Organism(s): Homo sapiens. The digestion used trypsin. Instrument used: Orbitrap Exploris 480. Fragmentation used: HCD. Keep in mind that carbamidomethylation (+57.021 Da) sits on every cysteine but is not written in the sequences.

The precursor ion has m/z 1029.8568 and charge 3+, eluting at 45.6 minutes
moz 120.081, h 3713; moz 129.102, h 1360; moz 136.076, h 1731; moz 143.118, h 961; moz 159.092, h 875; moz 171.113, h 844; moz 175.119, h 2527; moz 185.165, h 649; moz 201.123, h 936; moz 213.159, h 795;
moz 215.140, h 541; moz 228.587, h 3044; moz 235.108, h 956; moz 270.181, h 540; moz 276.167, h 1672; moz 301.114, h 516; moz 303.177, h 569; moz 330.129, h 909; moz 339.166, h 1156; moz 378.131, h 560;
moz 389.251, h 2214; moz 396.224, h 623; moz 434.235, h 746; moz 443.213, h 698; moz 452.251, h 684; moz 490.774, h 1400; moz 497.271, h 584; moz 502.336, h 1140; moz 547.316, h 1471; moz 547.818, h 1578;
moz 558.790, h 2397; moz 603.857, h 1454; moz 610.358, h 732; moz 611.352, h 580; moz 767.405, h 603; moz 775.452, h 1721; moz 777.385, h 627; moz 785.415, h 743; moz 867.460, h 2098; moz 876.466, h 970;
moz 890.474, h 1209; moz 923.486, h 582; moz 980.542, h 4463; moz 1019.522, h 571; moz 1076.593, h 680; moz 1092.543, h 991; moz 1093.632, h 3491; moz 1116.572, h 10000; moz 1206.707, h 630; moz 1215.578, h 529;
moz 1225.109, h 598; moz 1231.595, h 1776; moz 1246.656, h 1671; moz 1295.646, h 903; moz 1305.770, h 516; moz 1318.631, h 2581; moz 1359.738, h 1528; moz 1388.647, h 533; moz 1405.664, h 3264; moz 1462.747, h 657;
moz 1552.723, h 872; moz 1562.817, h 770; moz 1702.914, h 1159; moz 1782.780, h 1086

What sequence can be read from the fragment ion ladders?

The 3+ precursor ion, m/z 1029.8568, has neutral mass 3086.549 Da.

Start at 19.018 (water plus a proton) and follow the y series from the C-terminus:
y1 175.119: +156.101 = R
y2 276.167: +101.048 = T
y3 389.251: +113.084 = L/I
y4 502.336: +113.085 = L/I
y6 775.452: +273.116 = tentatively C(+57.02) + L/I, or S + W, order unknown
y7 890.474: +115.022 = D
y8 1019.522: +129.048 = E
y9 1116.572: +97.050 = P
y10 1231.595: +115.023 = D
y11 1318.631: +87.036 = S
y12 1405.664: +87.033 = S
y13 1552.723: +147.059 = F
y15 1782.780: +230.057 = perhaps D + D
Spacing between the final y ion and MH+: 1304.78 = a stretch that the mass alone does not identify

The b ladder begins at 1.007 (a proton) and is read from the N-terminus:
b(n) 497.271: +496.264 = a stretch that the mass alone does not identify
b(n) 610.358: +113.087 = L/I
b(n) 867.460: +257.102 = tentatively A + W, or C(+57.02) + P, or E + Q, order unknown
b(n) 980.542: +113.082 = L/I
b(n) 1093.632: +113.090 = L/I
b(n) 1206.707: +113.075 = L/I
b(n) 1305.770: +99.063 = V

Sequence with mass gaps: [496.264 Da]L[257.102 Da]LLLV[230.057 Da]FSSDPED[273.116 Da]LLTR. L is written for L/I.

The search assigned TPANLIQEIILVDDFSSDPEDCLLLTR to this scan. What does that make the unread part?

Gap 496.264 -> TPANL (496.265)
Gap 257.102 -> QE (257.101)
Gap 230.057 -> DD (230.054)
Gap 273.116 -> C[+57.0215]L (273.115)
Total: 3086.548 Da calculated, 3086.549 Da from the precursor.

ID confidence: 98%
Identified fragments:
120.081: imm. F
171.113: a2
175.119: y1
185.165: int LV-CO
213.159: int LV
215.140: int LT
235.108: int FS
276.167: y2
330.129: int VDD
378.131: int DDF
389.251: y3
396.224: int PANL
443.213: int LVDD
497.271: b5
502.336: y4
558.790: y9²⁺
610.358: b6
775.452: y6
867.460: b8
890.474: y7
980.542: b9
1019.522: y8
1076.593: b10-NH3
1093.632: b10
1116.572: y9
1206.707: b11
1231.595: y10
1305.770: b12
1318.631: y11
1388.647: y12-NH3
1405.664: y12
1552.723: y13
1782.780: y15